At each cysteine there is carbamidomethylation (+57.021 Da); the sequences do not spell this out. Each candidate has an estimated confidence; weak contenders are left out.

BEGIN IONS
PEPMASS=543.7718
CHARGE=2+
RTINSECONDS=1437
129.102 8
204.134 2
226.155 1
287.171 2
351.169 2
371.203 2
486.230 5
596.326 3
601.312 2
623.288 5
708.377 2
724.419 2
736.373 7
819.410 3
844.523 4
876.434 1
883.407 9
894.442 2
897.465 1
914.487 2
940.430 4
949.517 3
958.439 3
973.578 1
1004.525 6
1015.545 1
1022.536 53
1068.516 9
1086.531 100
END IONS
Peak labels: 204.134 y2+, 351.169 y3+, 601.312 y5+, 371.203 b3+, 486.230 b4+, 623.288 b5+, 736.373 b6+, 883.407 b7+, 940.430 b8+, 129.102 y1-H2O+, 287.171 y3-CH4SO+, 819.410 b7-CH4SO+, 876.434 b8-CH4SO+, 708.377 a6+, 1086.531 precursor+
Assignment: RVDDHLM[+15.9949]GK (confidence 99%)
Mods: oxidation on M7; Chemical formula: C44H75N15O15S; Precursor mass error: +0.2 ppm; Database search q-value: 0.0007; Protein match: Luc7-like protein 3 (LUC7L3, O95232); Observed mass: 1085.529 Da; Order not fixed by the main ion series: R1-D3

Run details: Species: Homo sapiens. Protease digestion: not performed. Source instrument: Orbitrap Fusion Lumos.